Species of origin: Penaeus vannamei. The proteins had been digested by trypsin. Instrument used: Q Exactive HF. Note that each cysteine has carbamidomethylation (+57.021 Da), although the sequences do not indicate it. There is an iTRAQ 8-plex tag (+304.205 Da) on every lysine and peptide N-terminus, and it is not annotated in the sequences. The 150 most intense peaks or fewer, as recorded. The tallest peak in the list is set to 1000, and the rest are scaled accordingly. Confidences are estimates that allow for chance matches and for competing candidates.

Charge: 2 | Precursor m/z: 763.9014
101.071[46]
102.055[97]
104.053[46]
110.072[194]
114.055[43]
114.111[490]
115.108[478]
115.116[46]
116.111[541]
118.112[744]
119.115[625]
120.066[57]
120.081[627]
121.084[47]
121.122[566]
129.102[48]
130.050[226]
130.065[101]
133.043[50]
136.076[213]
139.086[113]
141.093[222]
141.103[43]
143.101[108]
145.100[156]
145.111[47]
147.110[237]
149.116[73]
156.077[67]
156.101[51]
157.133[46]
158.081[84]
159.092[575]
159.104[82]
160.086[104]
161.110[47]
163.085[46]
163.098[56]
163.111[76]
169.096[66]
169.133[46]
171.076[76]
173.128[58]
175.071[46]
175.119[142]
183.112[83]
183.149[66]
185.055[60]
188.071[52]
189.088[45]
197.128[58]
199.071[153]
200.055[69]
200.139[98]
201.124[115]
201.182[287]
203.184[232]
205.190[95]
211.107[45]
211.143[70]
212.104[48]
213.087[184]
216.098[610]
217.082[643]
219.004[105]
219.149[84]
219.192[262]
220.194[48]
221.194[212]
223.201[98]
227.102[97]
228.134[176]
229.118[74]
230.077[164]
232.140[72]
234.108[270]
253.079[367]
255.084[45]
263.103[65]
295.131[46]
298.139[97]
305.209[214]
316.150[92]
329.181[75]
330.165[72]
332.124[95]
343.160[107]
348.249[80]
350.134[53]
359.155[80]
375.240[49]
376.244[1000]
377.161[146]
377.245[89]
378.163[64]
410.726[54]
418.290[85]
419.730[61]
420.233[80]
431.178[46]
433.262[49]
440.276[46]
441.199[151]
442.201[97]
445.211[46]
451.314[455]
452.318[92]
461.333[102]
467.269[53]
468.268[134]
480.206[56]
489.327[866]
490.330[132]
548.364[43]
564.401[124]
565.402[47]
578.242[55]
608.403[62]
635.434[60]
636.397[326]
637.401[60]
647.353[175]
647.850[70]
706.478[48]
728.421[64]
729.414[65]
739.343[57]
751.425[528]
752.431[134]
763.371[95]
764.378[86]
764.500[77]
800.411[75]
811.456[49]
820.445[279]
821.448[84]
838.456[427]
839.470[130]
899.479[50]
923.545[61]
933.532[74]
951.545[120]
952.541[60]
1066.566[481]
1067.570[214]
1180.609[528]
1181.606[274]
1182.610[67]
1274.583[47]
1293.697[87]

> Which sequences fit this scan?
AIFDSLDNLNT (confident, 99%)

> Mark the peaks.
y2 234.108
b1 376.244
b2 489.327
b3 636.397
b4 751.425
b5 838.456
b6 951.545
b7 1066.566
b8 1180.609
b9 1293.697
y1-H2O 102.055
y2-H2O 216.098
y2-NH3 217.082
y3-H2O 329.181
y3-NH3 330.165
b5-H2O 820.445
b6-H2O 933.532
a1 348.249
a2 461.333
a3 608.403
a6 923.545
int SL-CO 173.128
int SL-H2O 183.112
int NL-CO 200.139
int SL 201.124
int NL 228.134
int LD 229.118
int DN 230.077
int FD 263.103
int DSL-H2O 298.139
int DSL 316.150
int FDS-H2O 332.124
int LDN 343.160
int FDS 350.134
int DSLD 431.178
cleaved tag 305.209
reporter ion 114.111
reporter ion 115.108
reporter ion 115.116
reporter ion 116.111
reporter ion 118.112
reporter ion 119.115
reporter ion 121.122
b1 isotope 377.245
b2 isotope 490.330
b3 isotope 637.401
b4 isotope 752.431
b5-H2O isotope 821.448
b6 isotope 952.541
b7 isotope 1067.570
b8 isotope 1181.606
b8 2nd isotope 1182.610